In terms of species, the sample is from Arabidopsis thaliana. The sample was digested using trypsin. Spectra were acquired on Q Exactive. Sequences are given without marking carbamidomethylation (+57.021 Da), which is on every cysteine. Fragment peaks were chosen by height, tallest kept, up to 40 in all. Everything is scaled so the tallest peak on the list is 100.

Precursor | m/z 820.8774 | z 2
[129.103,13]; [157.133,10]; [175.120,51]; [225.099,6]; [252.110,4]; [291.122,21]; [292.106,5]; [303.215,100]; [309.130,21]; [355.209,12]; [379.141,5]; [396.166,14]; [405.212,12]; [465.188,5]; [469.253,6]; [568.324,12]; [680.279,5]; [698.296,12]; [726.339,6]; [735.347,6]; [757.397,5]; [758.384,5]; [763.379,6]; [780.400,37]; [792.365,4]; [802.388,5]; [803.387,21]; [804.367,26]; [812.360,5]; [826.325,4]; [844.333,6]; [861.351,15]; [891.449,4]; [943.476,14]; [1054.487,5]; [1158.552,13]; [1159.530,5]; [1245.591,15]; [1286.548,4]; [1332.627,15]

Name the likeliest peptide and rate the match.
{"GNHSSSQYPDVNHAK": "99%"}

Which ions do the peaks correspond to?
355.21 is y3; 469.25 is y4; 568.32 is y5; 780.40 is y7; 943.48 is y8; 1158.55 is y10; 1245.59 is y11; 1332.63 is y12; 735.35 is y13++; 792.37 is y14++; 309.13 is b3; 396.17 is b4; 698.30 is b7; 861.35 is b8; 1286.55 is b12; 129.10 is y1-H2O; 763.38 is y7-NH3; 1054.49 is y9-NH3; 726.34 is y13-H2O++; 291.12 is b3-H2O; 292.11 is b3-NH3; 379.14 is b4-NH3; 465.19 is b5-H2O; 680.28 is b7-H2O; 844.33 is b8-NH3; 812.36 is precursor-NH3++; 225.10 is HS internal; 252.11 is NH internal